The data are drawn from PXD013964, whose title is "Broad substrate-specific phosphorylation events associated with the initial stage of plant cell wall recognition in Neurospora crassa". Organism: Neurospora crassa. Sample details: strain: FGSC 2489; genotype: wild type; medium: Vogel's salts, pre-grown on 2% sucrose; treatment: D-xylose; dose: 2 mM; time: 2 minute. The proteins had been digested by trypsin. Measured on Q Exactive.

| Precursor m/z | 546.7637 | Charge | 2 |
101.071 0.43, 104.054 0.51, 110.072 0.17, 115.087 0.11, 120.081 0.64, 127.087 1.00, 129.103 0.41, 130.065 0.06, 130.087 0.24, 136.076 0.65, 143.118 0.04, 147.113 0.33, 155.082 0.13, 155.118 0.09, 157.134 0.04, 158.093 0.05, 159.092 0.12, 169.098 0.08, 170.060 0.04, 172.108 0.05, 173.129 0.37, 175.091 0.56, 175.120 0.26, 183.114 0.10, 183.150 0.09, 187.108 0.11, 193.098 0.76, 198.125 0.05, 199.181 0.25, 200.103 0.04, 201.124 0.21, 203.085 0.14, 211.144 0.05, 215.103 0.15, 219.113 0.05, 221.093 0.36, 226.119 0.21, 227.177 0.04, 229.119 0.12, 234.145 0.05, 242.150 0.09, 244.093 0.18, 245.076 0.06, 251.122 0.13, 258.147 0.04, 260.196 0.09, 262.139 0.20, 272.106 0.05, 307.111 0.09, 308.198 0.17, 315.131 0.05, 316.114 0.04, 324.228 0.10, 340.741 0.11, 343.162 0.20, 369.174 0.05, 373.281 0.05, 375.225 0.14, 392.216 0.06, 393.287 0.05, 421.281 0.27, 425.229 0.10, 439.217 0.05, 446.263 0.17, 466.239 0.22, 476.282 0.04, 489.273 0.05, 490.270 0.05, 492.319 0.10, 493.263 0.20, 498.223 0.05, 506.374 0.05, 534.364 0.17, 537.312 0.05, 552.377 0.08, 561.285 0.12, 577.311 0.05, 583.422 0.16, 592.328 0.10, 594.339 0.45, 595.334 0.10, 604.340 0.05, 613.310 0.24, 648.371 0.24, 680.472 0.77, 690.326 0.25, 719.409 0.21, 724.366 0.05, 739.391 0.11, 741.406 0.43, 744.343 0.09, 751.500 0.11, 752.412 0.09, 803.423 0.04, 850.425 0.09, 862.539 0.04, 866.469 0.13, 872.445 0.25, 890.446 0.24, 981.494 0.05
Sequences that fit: {"AMSIEDALDK": "high"}
Bond coverage: 8 of 9
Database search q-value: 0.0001
Source protein: Homoaconitase, mitochondrial (lys-4, Q870W1)
Residues whose order the peaks leave open: A1-M2
Marked peaks: [(104.054, "Imm-M"), (129.103, "y1-18"), (130.087, "y1-17"), (147.113, "y1"), (175.091, "a2"), (203.085, "b2"), (262.139, "y2"), (272.106, "b3-18"), (375.225, "y3"), (446.263, "y4"), (561.285, "y5"), (690.326, "y6"), (803.423, "y7"), (872.445, "y8-18"), (890.446, "y8")]